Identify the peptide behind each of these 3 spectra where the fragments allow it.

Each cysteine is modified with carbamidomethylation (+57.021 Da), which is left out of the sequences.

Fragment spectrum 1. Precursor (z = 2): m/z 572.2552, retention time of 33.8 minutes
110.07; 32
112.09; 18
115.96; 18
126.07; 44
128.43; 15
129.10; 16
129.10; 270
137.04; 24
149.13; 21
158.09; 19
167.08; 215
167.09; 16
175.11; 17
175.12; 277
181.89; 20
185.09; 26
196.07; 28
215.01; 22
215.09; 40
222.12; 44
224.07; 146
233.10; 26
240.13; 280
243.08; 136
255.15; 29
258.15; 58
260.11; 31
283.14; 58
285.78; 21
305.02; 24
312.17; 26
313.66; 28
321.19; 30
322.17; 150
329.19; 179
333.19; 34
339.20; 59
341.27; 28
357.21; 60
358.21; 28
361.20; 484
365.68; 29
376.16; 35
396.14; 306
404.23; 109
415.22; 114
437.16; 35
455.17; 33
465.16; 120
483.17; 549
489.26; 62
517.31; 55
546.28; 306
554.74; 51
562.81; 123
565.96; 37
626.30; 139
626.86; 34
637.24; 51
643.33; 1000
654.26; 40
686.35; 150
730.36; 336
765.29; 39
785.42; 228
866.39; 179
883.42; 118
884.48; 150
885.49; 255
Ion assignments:
- 175.12: y1
- 361.20: y2
- 489.26: y3
- 546.28: y4
- 643.33: y5
- 322.17: y5^2
- 730.36: y6
- 365.68: y6^2
- 158.09: y1-NH3
- 626.30: y5-NH3
- 313.66: y5-NH3^2
- 396.14: b3-H2O
- 483.17: b4-H2O
- 637.24: b6-H2O
- 765.29: b7-H2O
- 167.08: SP-H2O internal
- 185.09: SP internal
- 283.14: PGQ internal
- 110.07: imm. H
- 112.09: imm. R-NH3
Assignment: EM[Oxidation]HSPGQWR (65%); EMH[Oxidation]SPGQWR (35%)
Species: Homo sapiens

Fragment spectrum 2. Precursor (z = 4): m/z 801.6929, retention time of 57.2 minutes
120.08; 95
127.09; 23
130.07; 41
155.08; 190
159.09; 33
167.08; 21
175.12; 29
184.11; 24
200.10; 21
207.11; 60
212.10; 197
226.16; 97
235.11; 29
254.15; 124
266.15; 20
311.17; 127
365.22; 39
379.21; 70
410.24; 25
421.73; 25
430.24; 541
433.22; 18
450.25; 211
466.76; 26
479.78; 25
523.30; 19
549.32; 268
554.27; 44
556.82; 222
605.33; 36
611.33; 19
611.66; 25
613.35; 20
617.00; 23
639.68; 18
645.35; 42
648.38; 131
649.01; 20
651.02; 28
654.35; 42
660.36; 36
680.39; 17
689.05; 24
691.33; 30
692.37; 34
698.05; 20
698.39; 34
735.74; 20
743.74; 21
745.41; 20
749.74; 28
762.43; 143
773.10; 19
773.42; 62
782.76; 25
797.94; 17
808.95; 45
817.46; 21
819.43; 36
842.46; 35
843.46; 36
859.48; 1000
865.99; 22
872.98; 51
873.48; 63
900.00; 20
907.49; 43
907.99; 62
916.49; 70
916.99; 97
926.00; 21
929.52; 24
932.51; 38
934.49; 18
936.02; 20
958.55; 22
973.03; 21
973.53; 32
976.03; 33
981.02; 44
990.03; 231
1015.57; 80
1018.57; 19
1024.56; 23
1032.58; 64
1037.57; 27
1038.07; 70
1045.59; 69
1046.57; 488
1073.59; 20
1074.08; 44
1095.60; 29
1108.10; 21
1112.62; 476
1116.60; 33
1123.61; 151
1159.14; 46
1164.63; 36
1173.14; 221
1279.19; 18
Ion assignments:
- 175.12: y1
- 379.21: y3
- 450.25: y4
- 549.32: y5
- 648.38: y6
- 762.43: y7
- 859.48: y8
- 430.24: y8^2
- 958.55: y9
- 479.78: y9^2
- 1015.57: y10
- 1112.62: y11
- 556.82: y11^2
- 613.35: y12^2
- 235.11: b2
- 554.27: b4
- 691.33: b5
- 819.43: b6
- 932.51: b7
- 466.76: b7^2
- 1045.59: b8
- 523.30: b8^2
- 680.39: b10^2
- 773.42: b11^2
- 808.95: b12^2
- 872.98: b13^2
- 916.49: b14^2
- 611.33: b14^3
- 990.03: b15^2
- 660.36: b15^3
- 1046.57: b16^2
- 698.05: b16^3
- 1123.61: b18^2
- 1173.14: b19^2
- 433.22: y4-NH3
- 745.41: y7-NH3
- 842.46: y8-NH3
- 421.73: y8-NH3^2
- 1095.60: y11-NH3
- 907.49: b14-H2O^2
- 907.99: b14-NH3^2
- 981.02: b15-H2O^2
- 1037.57: b16-H2O^2
- 1164.63: b19-NH3^2
- 207.11: a2
- 127.09: PG-CO internal
- 155.08: PG internal
- 184.11: PN-CO internal
- 200.10: AQ internal
- 212.10: PN internal
- 254.15: PGV internal
- 311.17: VPN internal
- 410.24: VPNV internal
- 120.08: imm. F
- 159.09: imm. W
- 611.66: b14^3+i
- 698.39: b16^3+i
- 843.46: y8-NH3+i
- 873.48: b13^2+i
- 916.99: b14^2+i
Assignment: SFYRHKLLKWWAQSFLPGVPNVVAGFR (99%)
Monoisotopic mass: 3202.7345 Da
Backbone bonds with an ion: 22 of 26
Species: Homo sapiens

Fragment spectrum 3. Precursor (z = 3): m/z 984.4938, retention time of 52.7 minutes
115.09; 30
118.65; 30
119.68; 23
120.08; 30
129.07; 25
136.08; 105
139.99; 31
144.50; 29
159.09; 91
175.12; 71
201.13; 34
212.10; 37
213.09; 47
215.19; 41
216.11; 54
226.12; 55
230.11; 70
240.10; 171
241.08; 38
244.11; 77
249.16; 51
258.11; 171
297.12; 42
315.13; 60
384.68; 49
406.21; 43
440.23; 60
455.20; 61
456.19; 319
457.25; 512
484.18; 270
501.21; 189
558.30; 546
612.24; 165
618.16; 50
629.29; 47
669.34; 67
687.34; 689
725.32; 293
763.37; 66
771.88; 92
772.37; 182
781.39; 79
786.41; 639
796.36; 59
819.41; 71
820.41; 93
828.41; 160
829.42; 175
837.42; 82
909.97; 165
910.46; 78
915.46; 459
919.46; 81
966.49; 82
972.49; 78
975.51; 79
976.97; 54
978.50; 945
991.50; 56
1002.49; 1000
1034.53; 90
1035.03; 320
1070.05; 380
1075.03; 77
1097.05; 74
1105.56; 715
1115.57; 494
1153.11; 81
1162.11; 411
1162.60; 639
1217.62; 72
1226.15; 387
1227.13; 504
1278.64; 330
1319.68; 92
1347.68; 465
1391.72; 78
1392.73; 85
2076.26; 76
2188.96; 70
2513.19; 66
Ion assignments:
- 175.12: y1
- 457.25: y4
- 558.30: y5
- 687.34: y6
- 786.41: y7
- 915.46: y8
- 1002.49: y9
- 1115.57: y10
- 1278.64: y11
- 1391.72: y12
- 1034.53: y18^2
- 1070.05: y19^2
- 1105.56: y20^2
- 1162.11: y21^2
- 1226.15: y22^2
- 1347.68: y24^2
- 258.11: b2
- 315.13: b3
- 501.21: b4
- 837.42: b15^2
- 975.51: b17^2
- 440.23: y4-NH3
- 669.34: y6-H2O
- 1097.05: y20-NH3^2
- 1153.11: y21-H2O^2
- 1217.62: y22-NH3^2
- 240.10: b2-H2O
- 241.08: b2-NH3
- 297.12: b3-H2O
- 484.18: b4-NH3
- 612.24: b5-NH3
- 725.32: b6-NH3
- 796.36: b7-NH3
- 771.88: b14-H2O^2
- 772.37: b14-NH3^2
- 828.41: b15-H2O^2
- 966.49: b17-H2O^2
- 1075.03: b19-NH3^2
- 230.11: a2
- 978.50: parent-H2O^3
- 201.13: LS internal
- 212.10: PN internal
- 216.11: GW-CO internal
- 244.11: GW internal
- 120.08: imm. F
- 136.08: imm. Y
- 159.09: imm. W
- 1162.60: y21^2+i
- 1392.73: y12+i
Assignment: QEGWQLAASRFQGTLYLSEVETPNAR (99%)
Monoisotopic mass: 2950.4573 Da
Backbone bonds with an ion: 17 of 25
Species: Homo sapiens

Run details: Biological source: Homo sapiens. Protein cleavage by trypsin. Peptides were fragmented with HCD.